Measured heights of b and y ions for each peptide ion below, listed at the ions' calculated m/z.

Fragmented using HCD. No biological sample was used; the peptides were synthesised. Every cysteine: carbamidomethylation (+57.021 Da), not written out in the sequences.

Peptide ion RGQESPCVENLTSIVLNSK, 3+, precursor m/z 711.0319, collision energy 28
147.113:0.080 (y1)
234.145:0.110 (y2)
328.162:0.030 (b6++)
348.188:0.220 (y3)
408.177:0.140 (b7++)
457.711:0.090 (b8++)
461.272:0.330 (y4)
471.231:0.130 (b4)
522.232:0.190 (b9++)
558.263:0.460 (b5)
560.340:0.380 (y5)
579.254:0.150 (b10++)
635.796:0.770 (b11++)
655.316:0.040 (b6)
673.424:0.220 (y6)
686.320:0.150 (b12++)
760.456:0.580 (y7)
786.378:0.040 (b14++)
815.346:0.490 (b7)
861.504:1.000 (y8)
895.454:0.040 (y16++)
914.415:0.420 (b8)
974.588:0.140 (y9)
1043.458:0.270 (b9)
1088.631:0.230 (y10)
1157.500:0.260 (b10)
1217.674:0.130 (y11)
1270.584:0.050 (b11)
1316.742:0.030 (y12)

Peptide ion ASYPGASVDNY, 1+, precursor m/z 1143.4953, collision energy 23
476.214:0.020 (b5)
547.251:0.050 (b6)
597.251:0.060 (y5)
634.283:0.050 (b7)
668.289:0.020 (y6)
733.352:0.080 (b8)
822.363:1.000 (y8)
848.378:0.070 (b9)
962.421:0.080 (b10)
985.426:0.210 (y9)

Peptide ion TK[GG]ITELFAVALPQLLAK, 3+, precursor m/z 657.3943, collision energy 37
147.113:0.090 (y1)
218.150:0.080 (y2)
331.234:0.080 (y3)
335.218:0.080 (y6++)
344.193:0.080 (b2)
444.318:0.160 (y4)
457.277:0.110 (b3)
474.263:0.110 (b7++)
509.782:0.100 (b8++)
558.325:0.050 (b4)
572.377:0.060 (y5)
669.429:1.000 (y6)
687.367:0.200 (b5)
782.513:0.210 (y7)
800.451:0.530 (b6)
853.551:0.380 (y8)
947.520:0.180 (b7)
952.619:0.100 (y9)
1018.557:0.350 (b8)
1023.656:0.050 (y10)

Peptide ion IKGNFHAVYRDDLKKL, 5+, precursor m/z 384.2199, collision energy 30
132.102:0.230 (y1)
194.650:0.030 (y3++)
242.186:0.170 (b2)
251.192:1.000 (y4++)
260.197:0.550 (y2)
308.705:0.020 (y5++)
366.219:0.020 (y6++)
383.892:0.020 (y9+++)
388.292:0.690 (y3)
407.571:0.020 (y10+++)
453.258:0.130 (y11+++)
472.905:0.050 (b12+++)
501.376:0.040 (y4)
502.281:0.070 (y12+++)
525.801:0.210 (y8++)
553.298:0.050 (b14+++)
559.302:0.200 (y14+++)
560.319:0.030 (b5)
575.335:0.140 (y9++)
610.854:0.200 (y10++)
679.383:0.050 (y11++)
708.855:0.080 (b12++)

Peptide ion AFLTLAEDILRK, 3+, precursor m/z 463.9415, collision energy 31
147.113:0.110 (y1)
219.113:0.570 (b2)
265.195:0.070 (y4++)
303.214:0.060 (y2)
322.708:0.030 (y5++)
332.197:0.050 (b3)
387.229:0.060 (y6++)
416.298:0.170 (y3)
422.748:0.340 (y7++)
433.245:0.020 (b4)
479.290:0.650 (y8++)
529.382:0.200 (y4)
529.814:0.900 (y9++)
586.356:0.980 (y10++)
644.409:0.380 (y5)
659.890:0.130 (y11++)
773.452:0.580 (y6)
844.489:1.000 (y7)
957.573:0.360 (y8)
1058.620:0.170 (y9)

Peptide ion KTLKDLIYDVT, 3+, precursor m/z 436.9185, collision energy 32
120.066:1.000 (y1)
219.134:0.020 (y2)
230.150:0.020 (b2)
343.234:0.050 (b3)
350.224:0.040 (b6++)
406.766:0.040 (b7++)
471.329:0.060 (b4)
488.297:0.010 (b8++)
545.811:0.070 (b9++)
586.356:0.050 (b5)
699.440:0.170 (b6)
812.524:0.160 (b7)
975.587:0.020 (b8)
1090.614:0.130 (b9)